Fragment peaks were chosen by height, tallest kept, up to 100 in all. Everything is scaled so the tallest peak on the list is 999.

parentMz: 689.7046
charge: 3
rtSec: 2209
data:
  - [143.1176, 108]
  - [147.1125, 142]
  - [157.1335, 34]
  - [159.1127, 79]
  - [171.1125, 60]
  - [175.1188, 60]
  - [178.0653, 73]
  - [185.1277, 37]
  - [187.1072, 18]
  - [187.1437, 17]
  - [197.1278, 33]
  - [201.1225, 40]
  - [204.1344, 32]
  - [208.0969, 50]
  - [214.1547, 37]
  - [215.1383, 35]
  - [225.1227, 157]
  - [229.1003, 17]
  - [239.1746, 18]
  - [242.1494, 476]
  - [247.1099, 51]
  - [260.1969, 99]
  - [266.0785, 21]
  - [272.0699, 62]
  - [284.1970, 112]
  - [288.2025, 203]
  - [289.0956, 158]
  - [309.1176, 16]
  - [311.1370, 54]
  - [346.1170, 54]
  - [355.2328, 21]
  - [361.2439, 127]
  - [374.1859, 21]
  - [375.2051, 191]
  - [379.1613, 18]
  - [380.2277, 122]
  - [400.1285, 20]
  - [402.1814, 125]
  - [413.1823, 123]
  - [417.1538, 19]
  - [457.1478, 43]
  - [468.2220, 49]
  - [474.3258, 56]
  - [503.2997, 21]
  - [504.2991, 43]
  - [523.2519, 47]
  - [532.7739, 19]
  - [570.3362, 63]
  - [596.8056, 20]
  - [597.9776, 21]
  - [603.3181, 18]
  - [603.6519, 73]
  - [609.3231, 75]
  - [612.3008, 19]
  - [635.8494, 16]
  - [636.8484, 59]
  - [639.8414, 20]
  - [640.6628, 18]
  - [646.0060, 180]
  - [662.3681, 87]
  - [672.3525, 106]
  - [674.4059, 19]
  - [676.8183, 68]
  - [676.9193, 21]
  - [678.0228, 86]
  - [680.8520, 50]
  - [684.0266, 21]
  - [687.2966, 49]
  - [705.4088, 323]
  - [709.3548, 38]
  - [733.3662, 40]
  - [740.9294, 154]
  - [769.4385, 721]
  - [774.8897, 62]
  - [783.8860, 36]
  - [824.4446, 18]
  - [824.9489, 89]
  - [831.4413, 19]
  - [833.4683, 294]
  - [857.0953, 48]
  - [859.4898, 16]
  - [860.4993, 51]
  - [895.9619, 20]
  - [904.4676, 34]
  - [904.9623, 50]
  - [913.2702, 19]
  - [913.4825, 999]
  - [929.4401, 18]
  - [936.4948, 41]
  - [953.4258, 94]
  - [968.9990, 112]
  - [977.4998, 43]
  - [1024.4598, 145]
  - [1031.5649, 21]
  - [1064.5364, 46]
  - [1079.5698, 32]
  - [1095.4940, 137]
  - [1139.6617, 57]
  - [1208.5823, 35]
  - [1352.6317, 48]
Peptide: LQC[Carbamidomethyl]QGAGGRPPASLAEITLK, confident, 99%
Modifications: carbamidomethylation on C3 | Calculated mass: 2066.0943 Da | Error: -1.1 ppm | Share of listed intensity explained: 56% | Precursor neutral mass: 2066.092 Da
Marked peaks: y1 (147.1125); int. LA-CO (157.1335); int. LA (185.1277); int. IT-CO (187.1437); int. IT-H2O (197.1278); int. SL (201.1225); a2 (214.1547); int. IT (215.1383); b2-NH3 (225.1227); b2 (242.1494); y2 (260.1969); int. QC[Carbamidomethyl] (289.0956); int. C[Carbamidomethyl]QG (346.1170); y3 (361.2439); a3 (374.1859); b3 (402.1814); int. QC[Carbamidomethyl]Q (417.1538); y4 (474.3258); y11^2 (570.3362); y18^3 (609.3231); y6 (674.4059); precursor-NH3^3 (684.0266); y14^2 (705.4088); y15^2 (740.9294); y16^2 (769.4385); y17-NH3^2 (824.9489); y17^2 (833.4683); b18^2 (904.4676); y18-NH3^2 (904.9623); y18^2 (913.4825); y19-NH3^2 (968.9990); y11 (1139.6617)

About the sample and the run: The origin of the sample is Psylliodes chrysocephalus. Sample conditions: material: whole body, adult females (pool of 4). Protease used: trypsin. Recorded with HCD fragmentation (instrument: Q Exactive).